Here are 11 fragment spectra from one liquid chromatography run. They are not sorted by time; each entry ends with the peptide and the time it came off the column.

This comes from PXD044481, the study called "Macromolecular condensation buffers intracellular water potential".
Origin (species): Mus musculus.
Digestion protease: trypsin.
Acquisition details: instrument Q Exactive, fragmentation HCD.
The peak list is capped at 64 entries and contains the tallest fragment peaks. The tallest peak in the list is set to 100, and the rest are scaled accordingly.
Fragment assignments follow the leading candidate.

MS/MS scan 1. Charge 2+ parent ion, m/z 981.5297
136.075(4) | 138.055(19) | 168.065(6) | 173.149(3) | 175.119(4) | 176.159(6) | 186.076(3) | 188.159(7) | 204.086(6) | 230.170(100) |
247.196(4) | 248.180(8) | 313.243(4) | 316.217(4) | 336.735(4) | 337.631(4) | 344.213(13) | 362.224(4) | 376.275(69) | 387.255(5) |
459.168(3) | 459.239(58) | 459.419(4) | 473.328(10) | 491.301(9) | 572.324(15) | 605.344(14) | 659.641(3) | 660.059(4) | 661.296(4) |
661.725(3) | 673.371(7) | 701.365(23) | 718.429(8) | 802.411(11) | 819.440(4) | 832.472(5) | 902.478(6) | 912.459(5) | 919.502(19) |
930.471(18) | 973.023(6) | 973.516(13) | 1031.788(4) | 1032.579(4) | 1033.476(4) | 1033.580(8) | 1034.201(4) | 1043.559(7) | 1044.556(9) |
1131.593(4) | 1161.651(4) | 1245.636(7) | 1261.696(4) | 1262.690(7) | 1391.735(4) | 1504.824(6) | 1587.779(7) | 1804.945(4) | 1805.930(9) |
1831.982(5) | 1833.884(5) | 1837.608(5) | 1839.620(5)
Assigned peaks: whole tag = 230.170 | a1 = 316.217 | b1 = 344.213 | y1 = 376.275 | b2 = 459.239 | y2 = 491.301 | b3 = 572.324 | y3 = 605.344 | a4 = 673.371 | b4 = 701.365 | y4 = 718.429 | b5 = 802.411 | y5 = 832.472 | y6-NH3 = 902.478 | b6-H2O = 912.459 | y6 = 919.502 | b6 = 930.471 | prec-NH3^2 = 973.023 | prec-NH3^2 M+1 = 973.516 | y7 = 1032.579 | b7 = 1043.559 | y9 = 1261.696
Putative peptide: [+229.1629]-NDLETQISNLNDK[+229.1629]
Certainty: firm
Alternative assignments: none in contention
RT: 100.7 min

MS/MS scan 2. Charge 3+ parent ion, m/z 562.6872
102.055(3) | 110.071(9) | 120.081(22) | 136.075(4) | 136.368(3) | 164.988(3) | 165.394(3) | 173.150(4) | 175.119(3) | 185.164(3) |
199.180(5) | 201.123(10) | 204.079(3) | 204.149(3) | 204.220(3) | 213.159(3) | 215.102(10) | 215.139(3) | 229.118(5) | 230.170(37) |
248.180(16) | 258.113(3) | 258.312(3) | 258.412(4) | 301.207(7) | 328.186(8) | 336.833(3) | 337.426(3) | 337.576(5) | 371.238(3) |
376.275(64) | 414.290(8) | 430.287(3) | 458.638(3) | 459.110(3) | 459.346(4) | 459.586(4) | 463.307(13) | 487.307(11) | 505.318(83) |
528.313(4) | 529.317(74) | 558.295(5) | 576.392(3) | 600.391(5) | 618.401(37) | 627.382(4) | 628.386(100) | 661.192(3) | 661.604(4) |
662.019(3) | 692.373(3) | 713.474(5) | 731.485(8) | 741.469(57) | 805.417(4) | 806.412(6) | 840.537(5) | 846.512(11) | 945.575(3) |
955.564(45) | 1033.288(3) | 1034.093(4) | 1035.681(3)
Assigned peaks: imm E = 102.055 | int. VI-CO = 185.164 | int. LD-CO = 201.123 | int. VI = 213.159 | int. DV = 215.102 | int. LD = 229.118 | whole tag = 230.170 | b1 = 301.207 | int. LDV = 328.186 | y1 = 376.275 | b2 = 414.290 | y2-H2O = 487.307 | y2 = 505.318 | b3 = 529.317 | y3-H2O = 600.391 | y3 = 618.401 | b4 = 628.386 | y4-H2O = 713.474 | y4 = 731.485 | b5 = 741.469 | b6 = 840.537 | y5 = 846.512 | y6 = 945.575 | b7 = 955.564
Putative peptide: [+229.1629]-ALDVIVDLLEK[+229.1629]
Certainty: firm
Alternative assignments: none in contention
RT: 151.6 min

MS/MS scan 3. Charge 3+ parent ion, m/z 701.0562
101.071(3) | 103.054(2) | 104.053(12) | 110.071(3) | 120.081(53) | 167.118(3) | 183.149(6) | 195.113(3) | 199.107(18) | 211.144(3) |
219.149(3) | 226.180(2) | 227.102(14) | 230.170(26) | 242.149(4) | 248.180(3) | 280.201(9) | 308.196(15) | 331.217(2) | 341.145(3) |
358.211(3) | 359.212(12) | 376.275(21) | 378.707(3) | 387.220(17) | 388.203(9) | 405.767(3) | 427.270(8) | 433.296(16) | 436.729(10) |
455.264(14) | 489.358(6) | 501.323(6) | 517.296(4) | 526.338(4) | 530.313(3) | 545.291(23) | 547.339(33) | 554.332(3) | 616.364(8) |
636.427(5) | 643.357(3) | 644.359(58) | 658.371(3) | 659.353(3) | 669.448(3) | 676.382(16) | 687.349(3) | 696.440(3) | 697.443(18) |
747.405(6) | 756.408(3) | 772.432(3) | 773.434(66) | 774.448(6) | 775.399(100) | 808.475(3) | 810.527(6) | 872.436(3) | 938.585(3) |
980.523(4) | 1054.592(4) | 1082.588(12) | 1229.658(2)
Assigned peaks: imm M = 104.053 | imm F = 120.081 | int. PP-CO = 167.118 | int. PI-CO = 183.149 | int. PP = 195.113 | int. PE-CO = 199.107 | int. PI = 211.144 | int. PE = 227.102 | whole tag = 230.170 | int. PPI = 308.196 | a1 = 331.217 | int. PEN = 341.145 | int. PIF = 358.211 | b1 = 359.212 | y1 = 376.275 | y5-NH3^2 = 378.707 | y5^2 = 387.220 | y2 = 433.296 | int. PPIF = 455.264 | a2 = 517.296 | y3-NH3 = 530.313 | b2 = 545.291 | y3 = 547.339 | int. PPIFV = 554.332 | a3 = 616.364 | b3 = 644.359 | y4-H2O = 658.371 | y4-NH3 = 659.353 | y4 = 676.382 | a4 = 747.405 | y5-NH3 = 756.408 | y5 = 773.434 | b4 = 775.399 | a7 = 1054.592 | b7 = 1082.588 | b8 = 1229.658
Putative peptide: [+229.1629]-EWVMPPIFVPENGK[+229.1629]
Certainty: firm
Alternative assignments: none in contention
Another precursor seems to contribute: [+229.1629]-LGTPVLQALGDGDFIK[+229.1629] (3+, m/z 701.42): y2 = 489.358 | b3 = 501.323 | y3 = 636.427 | b5 = 697.443 | y5 = 808.475 | b6 = 810.527 | b7 = 938.585 | y7 = 980.523
RT: 145.4 min

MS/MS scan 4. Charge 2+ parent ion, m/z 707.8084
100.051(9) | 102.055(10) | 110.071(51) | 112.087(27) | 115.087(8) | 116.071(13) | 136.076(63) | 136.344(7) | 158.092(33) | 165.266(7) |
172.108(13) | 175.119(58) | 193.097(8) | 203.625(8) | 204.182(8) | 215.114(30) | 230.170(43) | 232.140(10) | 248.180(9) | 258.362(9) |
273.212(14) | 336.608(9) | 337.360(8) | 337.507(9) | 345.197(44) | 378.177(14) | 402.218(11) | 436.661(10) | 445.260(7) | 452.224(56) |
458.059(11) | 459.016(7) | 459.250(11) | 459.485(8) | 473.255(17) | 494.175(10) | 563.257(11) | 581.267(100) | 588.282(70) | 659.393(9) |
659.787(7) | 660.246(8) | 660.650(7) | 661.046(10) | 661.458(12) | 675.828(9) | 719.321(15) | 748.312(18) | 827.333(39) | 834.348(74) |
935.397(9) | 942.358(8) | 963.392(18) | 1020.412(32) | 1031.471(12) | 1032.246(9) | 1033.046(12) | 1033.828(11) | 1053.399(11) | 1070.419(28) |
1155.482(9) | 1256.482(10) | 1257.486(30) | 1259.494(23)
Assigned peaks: imm E = 102.055 | imm R-NH3 = 112.087 | imm Y = 136.076 | y1-NH3 = 158.092 | y1 = 175.119 | y2-NH3 = 215.114 | whole tag = 230.170 | y2 = 232.140 | b1 = 345.197 | y3-NH3 = 378.177 | a2 = 445.260 | y4 = 452.224 | b2 = 473.255 | y5-H2O = 563.257 | y5 = 581.267 | b3 = 588.282 | b4 = 719.321 | y7 = 827.333 | b5 = 834.348 | a6 = 935.397 | y8 = 942.358 | b6 = 963.392 | b7 = 1020.412 | y9-NH3 = 1053.399 | y9 = 1070.419
Putative peptide: [+229.1629]-DQDMDEGYGR
Certainty: firm
Alternative assignments: none in contention
RT: 42.6 min

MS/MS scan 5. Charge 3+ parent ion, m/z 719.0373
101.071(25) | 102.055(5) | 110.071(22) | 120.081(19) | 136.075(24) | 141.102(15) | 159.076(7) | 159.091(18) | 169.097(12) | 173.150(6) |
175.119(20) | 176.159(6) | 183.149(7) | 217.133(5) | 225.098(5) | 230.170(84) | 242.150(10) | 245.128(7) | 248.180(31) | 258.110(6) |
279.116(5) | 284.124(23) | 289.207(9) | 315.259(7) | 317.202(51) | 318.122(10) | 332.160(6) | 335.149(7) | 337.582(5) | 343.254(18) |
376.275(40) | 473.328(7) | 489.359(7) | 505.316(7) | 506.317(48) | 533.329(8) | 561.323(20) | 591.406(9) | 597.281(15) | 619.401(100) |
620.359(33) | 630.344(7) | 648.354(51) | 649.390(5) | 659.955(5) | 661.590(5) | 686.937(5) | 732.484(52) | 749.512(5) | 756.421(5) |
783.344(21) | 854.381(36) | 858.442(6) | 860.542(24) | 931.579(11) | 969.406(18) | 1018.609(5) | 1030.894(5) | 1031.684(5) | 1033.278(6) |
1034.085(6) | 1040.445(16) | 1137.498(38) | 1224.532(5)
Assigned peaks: imm Q = 101.071 | imm E = 102.055 | imm Y = 136.075 | int. PA-CO = 141.102 | int. AS = 159.076 | int. PA = 169.097 | y1 = 175.119 | whole tag = 230.170 | int. LQ = 242.150 | int. ADA = 258.110 | int. PAD = 284.124 | a1 = 315.259 | y2-NH3 = 318.122 | y2 = 335.149 | b1 = 343.254 | b2 = 506.317 | a3 = 591.406 | y4 = 597.281 | b3 = 619.401 | b4 = 732.484 | y6 = 783.344 | y7 = 854.381 | b5 = 860.542 | b6 = 931.579 | y8 = 969.406 | b7 = 1018.609 | y9 = 1040.445 | y10 = 1137.498 | y11 = 1224.532
Putative peptide: [+229.1629]-LYILQASPADAGEYVC[+57.0215]R
Certainty: firm
Alternative assignments: none in contention
RT: 135.5 min

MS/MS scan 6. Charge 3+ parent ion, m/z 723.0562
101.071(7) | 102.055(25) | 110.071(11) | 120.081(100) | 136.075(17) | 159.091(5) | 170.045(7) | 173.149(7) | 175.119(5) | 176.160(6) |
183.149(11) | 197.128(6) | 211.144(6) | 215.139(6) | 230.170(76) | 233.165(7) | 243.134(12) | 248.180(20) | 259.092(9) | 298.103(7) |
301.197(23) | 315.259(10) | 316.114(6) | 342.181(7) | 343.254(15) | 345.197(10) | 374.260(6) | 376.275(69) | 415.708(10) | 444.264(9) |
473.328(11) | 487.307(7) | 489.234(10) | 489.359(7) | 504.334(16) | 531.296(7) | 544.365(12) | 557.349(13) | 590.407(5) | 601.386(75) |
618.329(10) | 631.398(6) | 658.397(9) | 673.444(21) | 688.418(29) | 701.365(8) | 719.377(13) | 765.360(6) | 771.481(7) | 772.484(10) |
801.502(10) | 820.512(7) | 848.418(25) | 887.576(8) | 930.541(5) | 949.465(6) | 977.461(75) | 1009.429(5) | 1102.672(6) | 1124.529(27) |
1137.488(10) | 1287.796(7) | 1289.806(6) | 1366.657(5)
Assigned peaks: imm Q = 101.071 | imm E = 102.055 | imm F = 120.081 | int. LE-CO = 215.139 | whole tag = 230.170 | int. LE = 243.134 | int. EE = 259.092 | y3^2 = 301.197 | b1 = 345.197 | y1 = 376.275 | b2 = 444.264 | y2-NH3 = 487.307 | y2 = 504.334 | b3 = 531.296 | y3 = 601.386 | b4 = 618.329 | y4 = 688.418 | b5-H2O = 701.365 | b5 = 719.377 | y5 = 801.502 | b6 = 848.418 | y6 = 930.541 | a7 = 949.465 | b7 = 977.461 | b8 = 1124.529 | b10 = 1366.657
Putative peptide: [+229.1629]-DVSSTEEFLELSPQK[+229.1629]
Certainty: firm
Alternative assignments: none in contention
Another precursor seems to contribute: [+229.1629]-LVDTLPSIK[+229.1629] (2+, m/z 722.46): y2 = 489.359 | b3 = 557.349 | b4 = 658.397 | y4 = 673.444 | b5 = 771.481 | y6 = 887.576
RT: 125.3 min

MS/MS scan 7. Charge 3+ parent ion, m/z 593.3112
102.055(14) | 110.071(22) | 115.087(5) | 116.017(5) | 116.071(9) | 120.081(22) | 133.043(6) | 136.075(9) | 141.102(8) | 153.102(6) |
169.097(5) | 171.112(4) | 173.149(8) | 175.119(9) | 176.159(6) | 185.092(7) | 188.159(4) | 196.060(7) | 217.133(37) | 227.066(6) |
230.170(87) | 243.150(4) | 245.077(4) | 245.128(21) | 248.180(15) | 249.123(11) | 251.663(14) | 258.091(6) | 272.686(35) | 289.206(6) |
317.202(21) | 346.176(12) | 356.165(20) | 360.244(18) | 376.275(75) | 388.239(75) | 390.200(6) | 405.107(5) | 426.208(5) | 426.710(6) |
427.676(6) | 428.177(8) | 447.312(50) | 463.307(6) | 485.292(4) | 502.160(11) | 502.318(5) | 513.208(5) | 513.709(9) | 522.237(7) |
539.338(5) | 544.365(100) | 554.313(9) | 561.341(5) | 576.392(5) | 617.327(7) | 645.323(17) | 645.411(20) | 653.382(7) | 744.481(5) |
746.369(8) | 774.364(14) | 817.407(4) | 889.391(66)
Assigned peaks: imm E = 102.055 | imm F = 120.081 | imm C(cam) = 133.043 | int. AP-CO = 141.102 | int. AP = 169.097 | int. PF-CO = 217.133 | int. ED-H2O = 227.066 | whole tag = 230.170 | int. ED = 245.077 | int. PF = 245.128 | int. FT = 249.123 | int. PC[+57.0215] = 258.091 | y3^2 = 272.686 | a1 = 289.206 | b1 = 317.202 | int. PFT = 346.176 | a2 = 360.244 | y1 = 376.275 | b2 = 388.239 | int. C[+57.0215]ED = 405.107 | y2 = 447.312 | b3 = 485.292 | int. PC[+57.0215]ED = 502.160 | y3 = 544.365 | a4 = 617.327 | b4 = 645.323 | y4 = 645.411 | a5 = 746.369 | b5 = 774.364 | b6 = 889.391
Putative peptide: [+229.1629]-SAPC[+57.0215]EDPFTPAK[+229.1629]
Certainty: firm
Alternative assignments: none in contention
RT: 87.0 min

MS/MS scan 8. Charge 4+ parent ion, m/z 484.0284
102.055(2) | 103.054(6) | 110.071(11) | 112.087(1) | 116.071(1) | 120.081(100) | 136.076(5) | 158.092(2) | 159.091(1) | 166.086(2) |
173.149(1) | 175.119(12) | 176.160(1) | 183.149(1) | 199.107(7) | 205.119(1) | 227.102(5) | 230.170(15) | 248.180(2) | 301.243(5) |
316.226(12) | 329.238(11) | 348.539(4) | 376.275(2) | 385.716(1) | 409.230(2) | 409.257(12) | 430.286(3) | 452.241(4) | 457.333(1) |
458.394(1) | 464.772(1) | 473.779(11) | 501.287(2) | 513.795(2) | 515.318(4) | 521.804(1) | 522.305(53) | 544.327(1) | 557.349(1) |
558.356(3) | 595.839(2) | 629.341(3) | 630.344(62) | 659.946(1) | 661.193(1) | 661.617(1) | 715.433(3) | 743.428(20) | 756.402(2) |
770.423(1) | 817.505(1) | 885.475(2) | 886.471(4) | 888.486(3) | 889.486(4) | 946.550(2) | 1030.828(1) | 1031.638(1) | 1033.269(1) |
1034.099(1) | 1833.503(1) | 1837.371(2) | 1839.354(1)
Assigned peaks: imm E = 102.055 | imm R-NH3 = 112.087 | imm F = 120.081 | y1-NH3 = 158.092 | imm W = 159.091 | y1 = 175.119 | int. PE-CO = 199.107 | int. PE = 227.102 | whole tag = 230.170 | a1 = 301.243 | y3^2 = 316.226 | b1 = 329.238 | y7^3 = 348.539 | y5^2 = 409.257 | int. K[+229.1629]V = 457.333 | y6-H2O^2 = 464.772 | y6^2 = 473.779 | y7-NH3^2 = 513.795 | b2 = 515.318 | y7^2 = 522.305 | int. ADK[+229.1629] = 544.327 | y8^2 = 595.839 | b3 = 630.344 | a4 = 715.433 | b4 = 743.428 | int. PEADK[+229.1629] = 770.423 | y5 = 817.505 | y6 = 946.550
Putative peptide: [+229.1629]-VWDLFPEADK[+229.1629]VR
Certainty: firm
Alternative assignments: none in contention
RT: 142.0 min

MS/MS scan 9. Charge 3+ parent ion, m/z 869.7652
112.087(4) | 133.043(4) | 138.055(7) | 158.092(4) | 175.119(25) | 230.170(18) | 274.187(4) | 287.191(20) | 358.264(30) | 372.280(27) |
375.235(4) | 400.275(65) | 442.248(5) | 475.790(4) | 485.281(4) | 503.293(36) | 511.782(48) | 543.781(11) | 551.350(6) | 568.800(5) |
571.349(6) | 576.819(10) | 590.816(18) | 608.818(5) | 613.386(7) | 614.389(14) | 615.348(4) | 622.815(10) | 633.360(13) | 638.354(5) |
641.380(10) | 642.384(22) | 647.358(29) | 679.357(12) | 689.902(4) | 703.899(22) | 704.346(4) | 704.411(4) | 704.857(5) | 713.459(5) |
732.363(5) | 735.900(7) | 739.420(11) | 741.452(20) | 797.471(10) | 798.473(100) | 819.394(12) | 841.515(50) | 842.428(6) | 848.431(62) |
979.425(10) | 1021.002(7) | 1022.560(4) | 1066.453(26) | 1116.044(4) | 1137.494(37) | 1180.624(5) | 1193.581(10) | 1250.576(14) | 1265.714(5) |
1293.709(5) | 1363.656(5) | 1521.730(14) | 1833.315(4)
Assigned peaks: imm R-NH3 = 112.087 | imm C(cam) = 133.043 | y1-NH3 = 158.092 | y1 = 175.119 | whole tag = 230.170 | y2 = 274.187 | y3 = 375.235 | y4-H2O = 485.281 | y4 = 503.293 | b7^2 = 543.781 | b3-NH3 = 615.348 | b9^2 = 622.815 | b10^2 = 679.357 | y6 = 732.363 | b11^2 = 735.900 | y7 = 819.394 | prec-CH4SO^3 = 848.431 | y8 = 979.425 | b7-CH4SO = 1022.560 | y9 = 1066.453 | y20^2 = 1116.044 | y10 = 1137.494 | b9-CH4SO = 1180.624 | y11 = 1250.576 | b10-CH4SO = 1293.709 | y12 = 1363.656 | y14 = 1521.730
Putative peptide: [+229.1629]-M[+15.9949]VRPNQDGTLIASC[+57.0215]SNDQTVR
Certainty: firm
Alternative assignments: none in contention
RT: 67.0 min

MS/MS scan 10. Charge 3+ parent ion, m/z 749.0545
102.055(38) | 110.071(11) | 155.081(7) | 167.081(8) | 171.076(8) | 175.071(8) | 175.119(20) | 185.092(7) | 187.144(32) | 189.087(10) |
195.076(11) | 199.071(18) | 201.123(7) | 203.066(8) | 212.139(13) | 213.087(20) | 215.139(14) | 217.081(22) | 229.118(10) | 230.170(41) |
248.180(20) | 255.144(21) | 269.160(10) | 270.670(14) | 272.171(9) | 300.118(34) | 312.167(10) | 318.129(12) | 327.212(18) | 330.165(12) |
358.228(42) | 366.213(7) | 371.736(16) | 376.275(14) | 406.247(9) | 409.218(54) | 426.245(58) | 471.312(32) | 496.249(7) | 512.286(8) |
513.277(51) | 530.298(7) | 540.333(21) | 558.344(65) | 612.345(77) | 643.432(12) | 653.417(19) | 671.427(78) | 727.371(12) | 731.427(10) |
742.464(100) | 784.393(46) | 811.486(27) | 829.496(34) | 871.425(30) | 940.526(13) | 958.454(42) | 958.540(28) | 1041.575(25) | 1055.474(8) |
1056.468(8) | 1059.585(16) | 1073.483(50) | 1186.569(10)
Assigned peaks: imm E = 102.055 | int. PG = 155.081 | int. SP-H2O = 167.081 | int. SS = 175.071 | y1 = 175.119 | int. SP = 185.092 | int. TL-CO = 187.144 | int. SE-CO = 189.087 | int. SE-H2O = 199.071 | int. IS = 201.123 | int. DS = 203.066 | int. TL = 215.139 | int. SE = 217.081 | int. LD = 229.118 | whole tag = 230.170 | y2-NH3 = 255.144 | y2 = 272.171 | int. SET-H2O = 300.118 | y3-NH3 = 312.167 | int. SET = 318.129 | int. TLD = 330.165 | b1 = 358.228 | y4-NH3 = 409.218 | y4 = 426.245 | b2 = 471.312 | y5-NH3 = 496.249 | y5 = 513.277 | b3-H2O = 540.333 | b3 = 558.344 | y6 = 612.345 | a4 = 643.432 | b4-H2O = 653.417 | b4 = 671.427 | y7 = 727.371 | b5 = 742.464 | y8 = 784.393 | b6-H2O = 811.486 | b6 = 829.496 | y9 = 871.425 | b7-H2O = 940.526 | y10 = 958.454 | b7 = 958.540 | b8-H2O = 1041.575 | y11-H2O = 1055.474 | b8 = 1059.585 | y11 = 1073.483 | y12 = 1186.569
Putative peptide: [+229.1629]-QISLASETLDSSGDVSPGPR
Certainty: firm
Alternative assignments: none in contention
RT: 100.2 min

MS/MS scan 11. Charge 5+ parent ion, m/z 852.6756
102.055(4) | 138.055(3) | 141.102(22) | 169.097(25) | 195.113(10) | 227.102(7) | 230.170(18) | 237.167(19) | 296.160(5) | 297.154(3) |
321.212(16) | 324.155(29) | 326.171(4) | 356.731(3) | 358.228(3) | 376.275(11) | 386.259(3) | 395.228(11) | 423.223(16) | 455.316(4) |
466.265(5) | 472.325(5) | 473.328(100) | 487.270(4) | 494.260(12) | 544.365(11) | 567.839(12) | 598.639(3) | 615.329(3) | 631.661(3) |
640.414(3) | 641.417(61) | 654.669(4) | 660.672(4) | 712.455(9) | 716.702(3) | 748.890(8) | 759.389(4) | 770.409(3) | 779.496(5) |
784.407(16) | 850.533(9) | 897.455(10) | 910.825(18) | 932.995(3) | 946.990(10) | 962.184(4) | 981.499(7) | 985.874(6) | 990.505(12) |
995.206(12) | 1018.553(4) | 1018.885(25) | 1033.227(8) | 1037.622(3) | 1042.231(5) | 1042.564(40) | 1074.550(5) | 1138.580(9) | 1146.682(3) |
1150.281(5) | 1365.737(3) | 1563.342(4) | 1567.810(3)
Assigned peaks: imm E = 102.055 | int. AP-CO = 141.102 | int. AP = 169.097 | int. PP = 195.113 | int. PE = 227.102 | whole tag = 230.170 | y2^2 = 237.167 | int. PAQ = 297.154 | y4^2 = 321.212 | int. PPE = 324.155 | int. PEV = 326.171 | y5^2 = 356.731 | b1 = 358.228 | y1 = 376.275 | int. PPEV = 423.223 | y2-H2O = 455.316 | y2 = 473.328 | b2 = 487.270 | int. PPEVA = 494.260 | y3 = 544.365 | y9^2 = 567.839 | b11^3 = 598.639 | b3 = 615.329 | b12^3 = 631.661 | y4 = 641.417 | b13^3 = 660.672 | y5 = 712.455 | b15^3 = 716.702 | b8^2 = 748.890 | b16^3 = 759.389 | int. PK[+229.1629]PGVA = 779.496 | b9^2 = 784.407 | b11^2 = 897.455 | b18^3 = 910.825 | b12^2 = 946.990 | b20^3 = 962.184 | b13-H2O^2 = 981.499 | b13^2 = 990.505 | b21^3 = 995.206 | b22^3 = 1018.885 | y8 = 1037.622 | b23^3 = 1042.564 | b15^2 = 1074.550 | b16^2 = 1138.580 | b26^3 = 1150.281 | b18^2 = 1365.737 | b23^2 = 1563.342 | b9 = 1567.810
Putative peptide: [+229.1629]-QEQHEEEK[+229.1629]APEVSPAQPK[+229.1629]PGVAAPPEVAPAPK[+229.1629]
Certainty: firm
Alternative assignments: none in contention
RT: 87.6 min